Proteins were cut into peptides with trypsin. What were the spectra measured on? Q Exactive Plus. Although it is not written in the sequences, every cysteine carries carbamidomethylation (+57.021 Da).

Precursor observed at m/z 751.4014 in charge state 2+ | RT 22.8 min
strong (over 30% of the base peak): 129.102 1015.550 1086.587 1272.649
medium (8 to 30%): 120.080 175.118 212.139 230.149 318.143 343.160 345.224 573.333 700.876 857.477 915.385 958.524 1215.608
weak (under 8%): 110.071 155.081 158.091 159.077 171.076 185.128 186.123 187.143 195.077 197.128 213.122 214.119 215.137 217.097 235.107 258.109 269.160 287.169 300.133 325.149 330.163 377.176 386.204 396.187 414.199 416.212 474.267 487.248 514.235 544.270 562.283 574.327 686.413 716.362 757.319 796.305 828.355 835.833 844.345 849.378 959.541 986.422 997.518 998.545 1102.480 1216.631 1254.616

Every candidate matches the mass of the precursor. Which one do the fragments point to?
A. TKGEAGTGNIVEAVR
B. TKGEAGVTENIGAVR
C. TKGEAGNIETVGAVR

A, i.e. TKGEAGTGNIVEAVR.

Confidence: almost certain
Explained peaks: 175.118 y1+, 345.224 y3+, 474.267 y4+, 573.333 y5+, 686.413 y6+, 857.477 y8+, 958.524 y9+, 1015.550 y10+, 1086.587 y11+, 1272.649 y13+, 700.876 y14++, 230.149 b2+, 287.169 b3+, 416.212 b4+, 487.248 b5+, 544.270 b6+, 158.091 y1-NH3+, 212.139 b2-H2O+, 213.122 b2-NH3+, 269.160 b3-H2O+, 343.160 b8-NH3++, 159.077 int(GT), 186.123 int(KG), 258.109 int(GEA), 386.204 int(KGEA)
Probably mixed in: FSTIDPGSGSSNDASANEHSDR, 3+, precursor 750.99. Ions: 235.107 b2+, 377.176 y3+, 514.235 y4+, 757.319 y6+, 828.355 y7+, 915.385 y8+, 986.422 y9+